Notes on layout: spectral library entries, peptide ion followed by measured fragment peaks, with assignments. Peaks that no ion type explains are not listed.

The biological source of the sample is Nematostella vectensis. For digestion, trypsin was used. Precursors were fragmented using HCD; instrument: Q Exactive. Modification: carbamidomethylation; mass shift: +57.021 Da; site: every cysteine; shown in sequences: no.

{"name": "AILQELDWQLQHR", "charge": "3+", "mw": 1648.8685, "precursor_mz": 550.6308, "mz": [157.134, 159.092, 175.119, 185.128, 371.192, 440.238, 553.320, 612.811, 667.828, 668.329, 668.825, 681.377, 867.450, 982.489], "height": [999, 943, 439, 444, 131, 125, 122, 103, 110, 337, 430, 243, 144, 245], "ion": ["a2", "immonium W", "y1", "b2", "int. LQE", "y3", "y4", "y9++", "y10-H2O++", "y10-NH3++", "y10-NH3++ isotope", "y5", "y6", "y7"]}
How sure: 99%

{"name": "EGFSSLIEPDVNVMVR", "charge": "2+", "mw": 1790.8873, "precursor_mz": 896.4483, "mz": [158.092, 175.119, 187.071, 199.181, 227.175, 243.134, 316.130, 334.138, 403.160, 405.227, 490.191, 593.293, 603.277, 618.342, 621.285, 716.357, 717.409, 832.434, 929.486, 1040.522, 1058.529, 1171.612, 1284.699, 1371.734, 1458.770], "height": [74, 748, 67, 40, 36, 50, 86, 57, 93, 62, 48, 94, 108, 54, 73, 66, 231, 49, 999, 66, 614, 510, 104, 83, 52], "ion": ["y1-NH3", "y1", "b2", "int. LI-CO", "int. LI", "int. IE", "b3-H2O", "b3", "b4-H2O", "y3", "b5-H2O", "a6", "b6-H2O", "y5", "b6", "b7-H2O", "y6", "y7", "y8", "y9-H2O", "y9", "y10", "y11", "y12", "y13"]}
How sure: 99%